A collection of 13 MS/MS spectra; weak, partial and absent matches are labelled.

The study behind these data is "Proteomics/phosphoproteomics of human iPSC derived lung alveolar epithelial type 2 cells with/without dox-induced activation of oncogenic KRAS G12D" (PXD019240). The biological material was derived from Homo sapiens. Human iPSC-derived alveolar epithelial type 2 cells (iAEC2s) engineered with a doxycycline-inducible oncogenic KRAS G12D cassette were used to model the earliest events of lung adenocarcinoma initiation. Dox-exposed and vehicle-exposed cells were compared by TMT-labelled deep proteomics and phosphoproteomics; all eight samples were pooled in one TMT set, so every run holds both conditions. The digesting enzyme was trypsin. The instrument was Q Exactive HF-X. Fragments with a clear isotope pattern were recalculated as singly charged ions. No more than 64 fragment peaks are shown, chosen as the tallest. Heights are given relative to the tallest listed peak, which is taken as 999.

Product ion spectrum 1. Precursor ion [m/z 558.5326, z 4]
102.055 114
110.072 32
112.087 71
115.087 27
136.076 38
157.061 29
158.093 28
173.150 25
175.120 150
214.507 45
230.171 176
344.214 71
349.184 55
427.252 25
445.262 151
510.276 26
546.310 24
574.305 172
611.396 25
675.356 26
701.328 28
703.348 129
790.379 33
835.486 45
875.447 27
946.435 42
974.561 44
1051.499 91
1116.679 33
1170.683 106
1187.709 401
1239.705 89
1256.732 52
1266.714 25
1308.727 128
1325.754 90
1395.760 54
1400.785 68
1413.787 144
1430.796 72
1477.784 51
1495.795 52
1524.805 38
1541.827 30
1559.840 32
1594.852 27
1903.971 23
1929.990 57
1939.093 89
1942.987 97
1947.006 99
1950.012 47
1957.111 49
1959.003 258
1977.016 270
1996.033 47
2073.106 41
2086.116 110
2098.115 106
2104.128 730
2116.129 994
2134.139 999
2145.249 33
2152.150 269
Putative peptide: [+229.1629]-NTEESSS[+79.9663]PVRK[+229.1629]ESSR
Conf.: highly likely, 85%
Also possible: [+229.1629]-NTEESS[+79.9663]SPVRK[+229.1629]ESSR, less likely, 10%
Modifications: a TMT 6/10/11-plex tag on the N-terminus, phosphorylation on S7 and a TMT 6/10/11-plex tag on K11 | Formula: C82[13C]8H154N25[15N]2O36P | Protein match: Zinc finger CCCH domain-containing protein 13 (ZC3H13, Q5T200) | Location: 104-118 | Taxon: Homo sapiens | Measured neutral mass: 2230.101 Da | Order taken from the database: S6-S7, P8-R10, K11-E12
Annotation, assuming the first:
| m/z | ion |
|---|---|
| 1187.709 | y8 |
| 230.171 | tag ion |
| 574.305 | b3 |
| 445.262 | b2 |
| 175.120 | y1 |
| 703.348 | b4 |
| 102.055 | imm(E) |
| 1170.683 | y8-NH3 |
| 1430.796 | y11-H3PO4 |
| 344.214 | b1 |
| 112.087 | imm(R-NH3) |
| 349.184 | y3 |
| 1256.732 | y9-H3PO4 |
| 835.486 | y5 |
| 974.561 | y6-NH3 |
| 946.435 | b7-H3PO4 |
| 790.379 | b5 |
| 1559.840 | y12-H3PO4 |
| 158.093 | y1-NH3 |
| 675.356 | a4 |
| 427.252 | b2-H2O |
| 546.310 | a3 |

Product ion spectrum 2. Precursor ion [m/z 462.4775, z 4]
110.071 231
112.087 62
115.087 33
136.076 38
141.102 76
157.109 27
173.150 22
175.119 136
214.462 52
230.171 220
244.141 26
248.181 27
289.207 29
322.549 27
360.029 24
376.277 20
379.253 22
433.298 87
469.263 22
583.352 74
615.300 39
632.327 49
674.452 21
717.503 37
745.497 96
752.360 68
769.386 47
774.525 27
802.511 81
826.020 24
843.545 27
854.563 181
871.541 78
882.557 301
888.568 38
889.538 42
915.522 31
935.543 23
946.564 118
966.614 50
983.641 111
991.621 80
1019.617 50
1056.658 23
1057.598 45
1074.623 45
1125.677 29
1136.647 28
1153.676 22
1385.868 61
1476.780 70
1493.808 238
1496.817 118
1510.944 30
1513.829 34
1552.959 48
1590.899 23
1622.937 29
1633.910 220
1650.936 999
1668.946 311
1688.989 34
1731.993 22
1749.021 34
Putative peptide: [+229.1629]-ASK[+229.1629]HHYS[+79.9663]RS[+79.9663]R
Conf.: about even, 45%
Also possible: [+229.1629]-ASK[+229.1629]HHY[+79.9663]SRS[+79.9663]R, about even, 45%; [+229.1629]-ASK[+229.1629]HHY[+79.9663]S[+79.9663]RSR, less likely, 5%
Protein match: Arginine/serine-rich coiled-coil protein 2 (RSRC2, Q7L4I2) | Location: 35-44 | Taxon: Homo sapiens | Measured neutral mass: 1845.881 Da
Annotation, assuming the first:
| m/z | ion |
|---|---|
| 882.557 | b4 |
| 110.071 | imm(H) |
| 230.171 | tag ion |
| 854.563 | a4 |
| 175.119 | y1 |
| 745.497 | b3 |
| 991.621 | a5 |
| 112.087 | imm(R-NH3) |
| 1019.617 | b5 |
| 136.076 | imm(Y) |
| 717.503 | a3 |
| 157.109 | y1-H2O |
| 244.141 | y2-H3PO4 |

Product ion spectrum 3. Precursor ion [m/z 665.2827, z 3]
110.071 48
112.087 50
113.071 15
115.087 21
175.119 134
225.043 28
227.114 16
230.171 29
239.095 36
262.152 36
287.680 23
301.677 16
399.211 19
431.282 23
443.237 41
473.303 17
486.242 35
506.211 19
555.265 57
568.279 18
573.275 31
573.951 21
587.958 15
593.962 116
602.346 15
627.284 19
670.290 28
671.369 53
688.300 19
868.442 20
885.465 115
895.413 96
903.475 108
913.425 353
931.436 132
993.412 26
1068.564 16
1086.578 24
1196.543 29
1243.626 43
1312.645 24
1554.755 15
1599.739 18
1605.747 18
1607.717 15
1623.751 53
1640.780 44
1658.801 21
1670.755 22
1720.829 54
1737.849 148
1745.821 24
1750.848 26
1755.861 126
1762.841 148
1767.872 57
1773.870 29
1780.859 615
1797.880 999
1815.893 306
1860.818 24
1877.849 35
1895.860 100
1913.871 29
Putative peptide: [+229.1629]-SRES[+79.9663]VDS[+79.9663]RDSSHSR
Conf.: highly likely, 90%
Also possible: [+229.1629]-SRES[+79.9663]VDSRDS[+79.9663]SHSR, less likely, 10%
Modifications: a TMT 6/10/11-plex tag on the N-terminus, phosphorylation on S4 and phosphorylation on S7 | Formula: C68[13C]4H123N26[15N]O35P2 | Protein match: Thyroid hormone receptor-associated protein 3 (THRAP3, Q9Y2W1) | Location: 737-750 | Taxon: Homo sapiens | Measured neutral mass: 1992.826 Da | Order taken from the database: S1-R2, S4-R8
Annotation, assuming the first:
| m/z | ion |
|---|---|
| 913.425 | y8-H3PO4 |
| 175.119 | y1 |
| 885.465 | b6-H3PO4 |
| 555.265 | y5-H2O |
| 671.369 | b4-H3PO4 |
| 112.087 | imm(R-NH3) |
| 110.071 | imm(H) |
| 443.237 | b6-H3PO4²⁺ |
| 262.152 | y2 |
| 486.242 | y4 |
| 573.275 | y5 |
| 230.171 | tag ion |
| 670.290 | y6-H2O |
| 688.300 | y6 |
| 399.211 | y3 |
| 473.303 | b2 |
| 301.677 | b3²⁺ |
| 602.346 | b3 |

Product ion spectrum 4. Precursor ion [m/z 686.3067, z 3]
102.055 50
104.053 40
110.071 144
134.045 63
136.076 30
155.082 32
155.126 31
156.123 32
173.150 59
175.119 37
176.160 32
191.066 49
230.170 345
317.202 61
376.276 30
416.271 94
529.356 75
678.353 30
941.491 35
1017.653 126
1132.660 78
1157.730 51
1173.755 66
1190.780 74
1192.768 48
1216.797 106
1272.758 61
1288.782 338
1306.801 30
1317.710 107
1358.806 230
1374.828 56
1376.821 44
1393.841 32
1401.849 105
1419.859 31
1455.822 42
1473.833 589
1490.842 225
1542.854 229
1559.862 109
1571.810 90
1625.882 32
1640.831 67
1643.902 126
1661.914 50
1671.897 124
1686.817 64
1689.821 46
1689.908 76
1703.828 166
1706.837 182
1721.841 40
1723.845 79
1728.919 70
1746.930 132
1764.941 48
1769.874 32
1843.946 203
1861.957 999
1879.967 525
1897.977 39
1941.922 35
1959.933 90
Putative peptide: [+229.1629]-SVLMK[+229.1629]RDS[+79.9663]DS[+79.9663]EGD
Conf.: highly likely, 90%
Also possible: none in contention
Modifications: a TMT 6/10/11-plex tag on the N-terminus, a TMT 6/10/11-plex tag on K5, phosphorylation on S8 and phosphorylation on S10 | Formula: C72[13C]8H137N19[15N]2O35P2S | Protein match: Phosducin-like protein 3 (PDCL3, Q9H2J4) | Location: 227-239 | Taxon: Homo sapiens | Measured neutral mass: 2055.898 Da | Order taken from the database: M4-K5, S8-E11
Annotation:
| m/z | ion |
|---|---|
| 230.170 | tag ion |
| 1288.782 | b7 |
| 1017.653 | b5 |
| 416.271 | b2 |
| 529.356 | b3 |
| 1173.755 | b6 |
| 134.045 | y1 |
| 317.202 | b1 |
| 102.055 | imm(E) |
| 191.066 | y2 |
| 104.053 | imm(M) |

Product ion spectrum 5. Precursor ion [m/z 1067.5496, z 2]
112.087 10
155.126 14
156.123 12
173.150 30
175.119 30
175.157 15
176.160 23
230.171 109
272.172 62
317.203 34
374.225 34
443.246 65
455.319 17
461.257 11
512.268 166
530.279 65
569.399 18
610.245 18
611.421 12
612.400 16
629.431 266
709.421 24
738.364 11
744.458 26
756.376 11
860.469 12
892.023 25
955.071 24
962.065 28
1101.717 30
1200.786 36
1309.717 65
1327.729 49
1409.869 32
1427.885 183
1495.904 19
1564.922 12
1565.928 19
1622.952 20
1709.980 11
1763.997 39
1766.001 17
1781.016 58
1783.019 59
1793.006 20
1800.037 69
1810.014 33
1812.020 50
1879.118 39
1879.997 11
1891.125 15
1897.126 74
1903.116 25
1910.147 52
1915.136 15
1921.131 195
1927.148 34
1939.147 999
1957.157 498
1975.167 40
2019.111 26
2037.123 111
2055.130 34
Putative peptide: [+229.1629]-SGS[+79.9663]S[+79.9663]PEVK[+229.1629]DK[+229.1629]PR
Conf.: almost certain, 99%
Also possible: none in contention
Modifications: a TMT 6/10/11-plex tag on the N-terminus, phosphorylation on S3, phosphorylation on S4, a TMT 6/10/11-plex tag on K8 and a TMT 6/10/11-plex tag on K10 | Formula: C77[13C]12H153N20[15N]3O32P2 | Protein match: Serine/arginine repetitive matrix protein 2 (SRRM2, Q9UQ35) | Location: 1598-1609 | Taxon: Homo sapiens | Measured neutral mass: 2133.085 Da | Order taken from the database: S3-E6
Annotation:
| m/z | ion |
|---|---|
| 629.431 | y3 |
| 230.171 | tag ion |
| 443.246 | b3-H3PO4 |
| 272.172 | y2 |
| 1200.786 | y6 |
| 374.225 | b2 |
| 317.203 | b1 |
| 175.119 | y1 |
| 1101.717 | y5 |
| 744.458 | y4 |
| 1495.904 | y9-H3PO4 |
| 610.245 | b4-H3PO4 |
| 612.400 | y3-NH3 |
| 611.421 | y3-H2O |
| 860.469 | y11-H3PO4²⁺ |
| 112.087 | imm(R-NH3) |

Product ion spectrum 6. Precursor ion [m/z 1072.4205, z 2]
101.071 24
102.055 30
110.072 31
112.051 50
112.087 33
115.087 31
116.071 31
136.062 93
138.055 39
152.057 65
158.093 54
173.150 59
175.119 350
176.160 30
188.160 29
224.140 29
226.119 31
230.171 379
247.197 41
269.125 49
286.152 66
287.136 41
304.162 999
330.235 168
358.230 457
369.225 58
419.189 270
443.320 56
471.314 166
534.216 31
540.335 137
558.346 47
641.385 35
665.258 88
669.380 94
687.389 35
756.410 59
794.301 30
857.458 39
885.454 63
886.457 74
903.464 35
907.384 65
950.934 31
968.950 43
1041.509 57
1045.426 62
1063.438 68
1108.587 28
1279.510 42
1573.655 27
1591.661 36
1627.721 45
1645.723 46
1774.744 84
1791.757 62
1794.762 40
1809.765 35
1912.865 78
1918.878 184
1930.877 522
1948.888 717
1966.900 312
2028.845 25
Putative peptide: [+229.1629]-QLSES[+79.9663]ESS[+79.9663]LEMDDER
Conf.: about even, 40%
Also possible: [+229.1629]-QLSES[+79.9663]ES[+79.9663]SLEMDDER, less likely, 35%; [+229.1629]-QLS[+79.9663]ESES[+79.9663]SLEMDDER, less likely, 10%; [+229.1629]-QLS[+79.9663]ESESS[+79.9663]LEMDDER, less likely, 10%
Protein match: Coiled-coil domain-containing protein 6 (CCDC6, Q16204) | Location: 321-335 | Taxon: Homo sapiens | Measured neutral mass: 2142.826 Da
Annotation, assuming the first:
| m/z | ion |
|---|---|
| 304.162 | y2 |
| 358.230 | b1 |
| 230.171 | tag ion |
| 175.119 | y1 |
| 419.189 | y3 |
| 330.235 | a1 |
| 471.314 | b2 |
| 540.335 | b3-H2O |
| 669.380 | b4-H2O |
| 665.258 | y5 |
| 1063.438 | y9-H3PO4 |
| 286.152 | y2-H2O |
| 907.384 | y7 |
| 885.454 | b6-H3PO4 |
| 756.410 | b5-H3PO4 |
| 443.320 | a2 |
| 158.093 | y1-NH3 |
| 558.346 | b3 |
| 287.136 | y2-NH3 |
| 687.389 | b4 |
| 112.087 | imm(R-NH3) |
| 534.216 | y4 |
| 794.301 | y6 |
| 102.055 | imm(E) |
| 101.071 | imm(Q) |

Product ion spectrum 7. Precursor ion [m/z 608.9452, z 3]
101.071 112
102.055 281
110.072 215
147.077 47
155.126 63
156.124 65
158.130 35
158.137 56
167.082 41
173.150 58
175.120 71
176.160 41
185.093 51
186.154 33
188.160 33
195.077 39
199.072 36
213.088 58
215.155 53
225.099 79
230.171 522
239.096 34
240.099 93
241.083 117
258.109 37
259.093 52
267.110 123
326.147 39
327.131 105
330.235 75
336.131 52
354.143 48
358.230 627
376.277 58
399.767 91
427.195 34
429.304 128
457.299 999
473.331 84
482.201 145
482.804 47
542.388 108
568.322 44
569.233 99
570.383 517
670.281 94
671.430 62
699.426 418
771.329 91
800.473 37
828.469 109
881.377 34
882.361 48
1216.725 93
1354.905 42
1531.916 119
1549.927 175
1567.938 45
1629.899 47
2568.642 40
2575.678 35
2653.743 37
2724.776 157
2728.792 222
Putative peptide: [+229.1629]-QVIEEQTTSHES[+79.9663]Q
Conf.: highly likely, 85%
Also possible: [+229.1629]-QVIEEQTTS[+79.9663]HESQ, less likely, 10%
Modifications: a TMT 6/10/11-plex tag on the N-terminus and phosphorylation on S12 | Formula: C69[13C]4H119N19[15N]O32P | Protein match: MAP kinase-activated protein kinase 5 (MAPKAPK5, Q8IW41) | Location: 461-473 | Taxon: Homo sapiens | Measured neutral mass: 1823.814 Da | Order taken from the database: Q6-S12
Annotation, assuming the first:
| m/z | ion |
|---|---|
| 457.299 | b2 |
| 358.230 | b1 |
| 230.171 | tag ion |
| 570.383 | b3 |
| 699.426 | b4 |
| 102.055 | imm(E) |
| 110.072 | imm(H) |
| 482.201 | y4-H3PO4 |
| 429.304 | a2 |
| 267.110 | internal HE |
| 241.083 | internal EE-H2O |
| 101.071 | imm(Q) |
| 828.469 | b5 |
| 542.388 | a3 |
| 569.233 | y5-H3PO4 |
| 670.281 | y6-H3PO4 |
| 240.099 | internal EQ-H2O |
| 771.329 | y7-H3PO4 |
| 225.099 | internal SH |
| 330.235 | a1 |
| 671.430 | a4 |
| 336.131 | internal SHE-H2O |
| 259.093 | internal EE |
| 354.143 | internal SHE |
| 147.077 | y1 |
| 326.147 | internal TSH |
| 258.109 | internal EQ |
| 800.473 | a5 |
| 427.195 | internal TTSH |

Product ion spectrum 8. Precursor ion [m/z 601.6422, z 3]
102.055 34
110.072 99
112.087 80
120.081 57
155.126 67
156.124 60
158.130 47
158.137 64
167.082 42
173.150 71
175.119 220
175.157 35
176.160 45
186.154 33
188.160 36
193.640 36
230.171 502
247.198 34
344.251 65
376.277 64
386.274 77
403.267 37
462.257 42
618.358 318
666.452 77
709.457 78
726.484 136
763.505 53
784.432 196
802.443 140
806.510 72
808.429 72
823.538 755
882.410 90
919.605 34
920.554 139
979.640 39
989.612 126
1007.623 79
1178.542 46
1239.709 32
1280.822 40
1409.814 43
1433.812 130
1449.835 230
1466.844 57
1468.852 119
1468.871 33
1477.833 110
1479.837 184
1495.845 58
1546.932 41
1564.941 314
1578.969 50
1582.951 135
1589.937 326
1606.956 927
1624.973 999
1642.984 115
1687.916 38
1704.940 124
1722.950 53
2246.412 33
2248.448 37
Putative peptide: [+229.1629]-RYS[+79.9663]PS[+79.9663]PPPK[+229.1629]R
Conf.: highly likely, 95%
Also possible: none in contention
Modifications: a TMT 6/10/11-plex tag on the N-terminus, phosphorylation on S3, phosphorylation on S5 and a TMT 6/10/11-plex tag on K9 | Formula: C69[13C]8H127N19[15N]2O24P2 | Protein match: Serine/arginine repetitive matrix protein 1 (SRRM1, Q8IYB3) | Location: 603-612 | Taxon: Homo sapiens | Measured neutral mass: 1801.905 Da | Order taken from the database: Y2-S5, P7-K9
Annotation:
| m/z | ion |
|---|---|
| 823.538 | y5 |
| 230.171 | tag ion |
| 618.358 | b3-H3PO4 |
| 175.119 | y1 |
| 726.484 | y4 |
| 989.612 | y7-H3PO4 |
| 882.410 | b5-H3PO4 |
| 112.087 | imm(R-NH3) |
| 709.457 | y4-NH3 |
| 386.274 | b1 |
| 806.510 | y5-NH3 |
| 193.640 | b1²⁺ |

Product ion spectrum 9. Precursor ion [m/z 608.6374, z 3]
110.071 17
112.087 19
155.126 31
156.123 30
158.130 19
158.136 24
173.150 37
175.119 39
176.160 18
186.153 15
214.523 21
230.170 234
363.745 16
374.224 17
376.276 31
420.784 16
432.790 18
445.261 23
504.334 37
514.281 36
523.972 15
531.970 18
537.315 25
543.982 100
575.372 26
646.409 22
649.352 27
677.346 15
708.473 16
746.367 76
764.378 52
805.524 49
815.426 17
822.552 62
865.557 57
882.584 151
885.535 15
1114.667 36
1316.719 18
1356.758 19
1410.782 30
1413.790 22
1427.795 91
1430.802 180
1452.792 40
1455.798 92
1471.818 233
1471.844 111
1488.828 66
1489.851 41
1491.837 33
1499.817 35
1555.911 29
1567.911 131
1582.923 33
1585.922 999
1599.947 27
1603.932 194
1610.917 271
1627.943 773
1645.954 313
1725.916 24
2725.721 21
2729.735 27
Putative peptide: [+229.1629]-GSAS[+79.9663]YS[+79.9663]PPRK[+229.1629]R
Conf.: highly likely, 90%
Also possible: none in contention
Modifications: a TMT 6/10/11-plex tag on the N-terminus, phosphorylation on S4, phosphorylation on S6 and a TMT 6/10/11-plex tag on K10 | Formula: C67[13C]8H126N20[15N]2O26P2 | Protein match: Protein POLR1D, isoform 2 (POLR1D, P0DPB5) | Location: 99-109 | Taxon: Homo sapiens | Measured neutral mass: 1822.890 Da | Order taken from the database: G1-S2, S4-S6, P7-K10
Annotation:
| m/z | ion |
|---|---|
| 230.170 | tag ion |
| 882.584 | y5 |
| 865.557 | y5-NH3 |
| 175.119 | y1 |
| 514.281 | b4-H3PO4 |
| 1114.667 | y7-H3PO4 |
| 445.261 | b3 |
| 112.087 | imm(R-NH3) |
| 374.224 | b2 |
| 677.346 | b5-H3PO4 |

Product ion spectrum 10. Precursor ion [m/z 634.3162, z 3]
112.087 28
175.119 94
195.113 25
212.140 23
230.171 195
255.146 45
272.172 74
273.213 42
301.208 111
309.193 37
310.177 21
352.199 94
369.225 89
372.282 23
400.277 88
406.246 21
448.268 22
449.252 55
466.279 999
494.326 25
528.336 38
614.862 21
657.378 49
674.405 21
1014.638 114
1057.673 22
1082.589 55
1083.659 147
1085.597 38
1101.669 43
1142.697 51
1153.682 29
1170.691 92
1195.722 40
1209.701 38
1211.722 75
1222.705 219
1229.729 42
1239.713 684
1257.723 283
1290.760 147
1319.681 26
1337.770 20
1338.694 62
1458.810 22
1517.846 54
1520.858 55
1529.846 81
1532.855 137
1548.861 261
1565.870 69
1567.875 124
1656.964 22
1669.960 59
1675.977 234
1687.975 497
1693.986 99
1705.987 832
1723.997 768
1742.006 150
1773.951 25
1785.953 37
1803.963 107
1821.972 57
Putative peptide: [+229.1629]-AVQEK[+229.1629]SS[+79.9663]S[+79.9663]PPPR
Conf.: more likely than not, 80%
Also possible: [+229.1629]-AVQEK[+229.1629]S[+79.9663]SS[+79.9663]PPPR, less likely, 20%
Protein match: Thyroid hormone receptor-associated protein 3 (THRAP3, Q9Y2W1) | Location: 528-539 | Taxon: Homo sapiens | Measured neutral mass: 1899.927 Da
Annotation, assuming the first:
| m/z | ion |
|---|---|
| 466.279 | y4 |
| 230.171 | tag ion |
| 1083.659 | b6-H2O |
| 1014.638 | b5 |
| 301.208 | b1 |
| 175.119 | y1 |
| 352.199 | y3-NH3 |
| 1170.691 | b7-H3PO4 |
| 369.225 | y3 |
| 400.277 | b2 |
| 272.172 | y2 |
| 449.252 | y4-NH3 |
| 657.378 | b4 |
| 255.146 | y2-NH3 |
| 1101.669 | b6 |
| 273.213 | a1 |
| 528.336 | b3 |
| 112.087 | imm(R-NH3) |
| 372.282 | a2 |
| 448.268 | y4-H2O |

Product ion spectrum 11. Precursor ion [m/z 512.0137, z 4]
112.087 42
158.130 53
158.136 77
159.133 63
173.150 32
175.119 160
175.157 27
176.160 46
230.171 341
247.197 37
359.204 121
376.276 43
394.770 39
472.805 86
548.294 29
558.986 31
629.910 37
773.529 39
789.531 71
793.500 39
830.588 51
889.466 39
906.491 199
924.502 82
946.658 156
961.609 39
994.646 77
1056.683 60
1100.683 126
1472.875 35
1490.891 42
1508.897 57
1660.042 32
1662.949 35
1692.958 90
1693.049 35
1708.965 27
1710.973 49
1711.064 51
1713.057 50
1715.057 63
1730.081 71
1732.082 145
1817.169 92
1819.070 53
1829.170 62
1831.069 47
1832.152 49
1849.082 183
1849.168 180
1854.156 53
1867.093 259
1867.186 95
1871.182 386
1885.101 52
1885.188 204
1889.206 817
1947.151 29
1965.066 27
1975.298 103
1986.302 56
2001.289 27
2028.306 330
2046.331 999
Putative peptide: [+229.1629]-VK[+229.1629]SS[+79.9663]T[+79.9663]PPRQSPSR
Conf.: about even, 40%
Also possible: [+229.1629]-VK[+229.1629]SST[+79.9663]PPRQS[+79.9663]PSR, less likely, 25%; [+229.1629]-VK[+229.1629]SS[+79.9663]TPPRQS[+79.9663]PSR, less likely, 15%; other, less likely, 20%
Protein match: Serine/arginine repetitive matrix protein 2 (SRRM2, Q9UQ35) | Location: 899-911 | Taxon: Homo sapiens | Measured neutral mass: 2044.026 Da
Annotation, assuming the first:
| m/z | ion |
|---|---|
| 230.171 | tag ion |
| 906.491 | y8-H2O |
| 175.119 | y1 |
| 359.204 | y3 |
| 924.502 | y8 |
| 112.087 | imm(R-NH3) |
| 773.529 | b3 |

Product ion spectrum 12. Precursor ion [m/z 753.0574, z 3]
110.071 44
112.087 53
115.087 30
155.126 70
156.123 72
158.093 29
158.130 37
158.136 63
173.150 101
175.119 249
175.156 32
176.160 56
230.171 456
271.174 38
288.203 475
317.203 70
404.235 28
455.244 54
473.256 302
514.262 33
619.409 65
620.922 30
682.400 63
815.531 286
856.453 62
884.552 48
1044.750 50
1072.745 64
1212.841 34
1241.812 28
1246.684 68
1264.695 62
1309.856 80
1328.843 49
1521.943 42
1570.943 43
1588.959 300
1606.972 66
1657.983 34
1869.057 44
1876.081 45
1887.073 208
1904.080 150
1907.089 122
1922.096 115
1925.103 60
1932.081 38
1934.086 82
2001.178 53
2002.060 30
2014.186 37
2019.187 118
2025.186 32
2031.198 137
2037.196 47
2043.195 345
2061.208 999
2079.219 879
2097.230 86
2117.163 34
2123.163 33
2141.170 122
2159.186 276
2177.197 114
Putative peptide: [+229.1629]-SSS[+79.9663]PYSK[+229.1629]S[+79.9663]PVSK[+229.1629]R
Conf.: almost certain, 98%
Also possible: none in contention
Modifications: a TMT 6/10/11-plex tag on the N-terminus, phosphorylation on S3, a TMT 6/10/11-plex tag on K7, phosphorylation on S8 and a TMT 6/10/11-plex tag on K12 | Formula: C84[13C]12H162N21[15N]3O33P2 | Protein match: Bcl-2-associated transcription factor 1 (BCLAF1, Q9NYF8) | Location: 146-158 | Taxon: Homo sapiens | Measured neutral mass: 2256.150 Da | Order taken from the database: S3-S8, P9-V10, S11-K12
Annotation:
| m/z | ion |
|---|---|
| 230.171 | tag ion |
| 473.256 | b3-H3PO4 |
| 1588.959 | y10-H3PO4 |
| 815.531 | y5 |
| 175.119 | y1 |
| 317.203 | b1 |
| 619.409 | y3 |
| 112.087 | imm(R-NH3) |
| 1328.843 | y8-H3PO4 |
| 884.552 | y6-H3PO4 |
| 158.093 | y1-NH3 |
| 404.235 | b2 |
| 1241.812 | y7-H3PO4 |

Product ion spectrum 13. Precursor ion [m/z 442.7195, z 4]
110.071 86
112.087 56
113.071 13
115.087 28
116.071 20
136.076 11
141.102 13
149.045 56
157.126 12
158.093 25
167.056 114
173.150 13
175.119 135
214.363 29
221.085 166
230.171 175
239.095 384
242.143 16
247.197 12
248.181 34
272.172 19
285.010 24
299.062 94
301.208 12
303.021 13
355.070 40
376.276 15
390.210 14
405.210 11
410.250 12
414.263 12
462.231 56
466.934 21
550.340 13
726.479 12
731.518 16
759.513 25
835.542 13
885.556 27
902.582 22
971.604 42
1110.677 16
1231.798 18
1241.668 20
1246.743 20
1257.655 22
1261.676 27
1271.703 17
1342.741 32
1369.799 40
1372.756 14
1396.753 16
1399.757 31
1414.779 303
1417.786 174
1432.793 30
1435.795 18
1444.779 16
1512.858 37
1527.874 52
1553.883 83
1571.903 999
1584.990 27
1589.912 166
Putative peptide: [+229.1629]-ATK[+229.1629]S[+79.9663]GS[+79.9663]RGTER
Conf.: more likely than not, 80%
Also possible: [+229.1629]-AT[+79.9663]K[+229.1629]SGS[+79.9663]RGTER, less likely, 5%
Protein match: Scaffold attachment factor B1 (SAFB, Q15424) | Location: 552-562 | Taxon: Homo sapiens | Measured neutral mass: 1766.849 Da
Annotation, assuming the first:
| m/z | ion |
|---|---|
| 230.171 | tag ion |
| 175.119 | y1 |
| 112.087 | imm(R-NH3) |
| 462.231 | y4 |
| 885.556 | b5-H3PO4 |
| 759.513 | b3 |
| 158.093 | y1-NH3 |
| 731.518 | a3 |
| 301.208 | b1 |
| 405.210 | y3 |